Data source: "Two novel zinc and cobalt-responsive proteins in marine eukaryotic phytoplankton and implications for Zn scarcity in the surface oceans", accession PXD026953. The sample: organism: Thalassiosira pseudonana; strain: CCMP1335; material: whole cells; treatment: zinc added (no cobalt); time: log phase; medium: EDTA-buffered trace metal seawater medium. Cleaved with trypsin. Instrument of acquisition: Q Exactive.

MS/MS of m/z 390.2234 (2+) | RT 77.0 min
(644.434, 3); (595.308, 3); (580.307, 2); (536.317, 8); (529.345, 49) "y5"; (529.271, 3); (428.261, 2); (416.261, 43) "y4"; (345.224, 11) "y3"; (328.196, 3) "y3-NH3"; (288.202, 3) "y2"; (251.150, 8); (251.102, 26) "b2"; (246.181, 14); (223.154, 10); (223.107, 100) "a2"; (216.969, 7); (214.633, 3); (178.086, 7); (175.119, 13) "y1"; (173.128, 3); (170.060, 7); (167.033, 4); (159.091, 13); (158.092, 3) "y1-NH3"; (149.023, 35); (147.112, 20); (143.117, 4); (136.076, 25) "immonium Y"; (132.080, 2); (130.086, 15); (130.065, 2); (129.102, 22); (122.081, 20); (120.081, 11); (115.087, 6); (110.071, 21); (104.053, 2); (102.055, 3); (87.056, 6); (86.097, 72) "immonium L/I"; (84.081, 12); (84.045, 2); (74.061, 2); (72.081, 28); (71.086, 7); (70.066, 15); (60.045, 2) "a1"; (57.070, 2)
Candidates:
  SYIAGLR (near certain)
Theoretical neutral mass: 778.4337 Da | Explained intensity: 51% | Cleavages seen: 5 of 6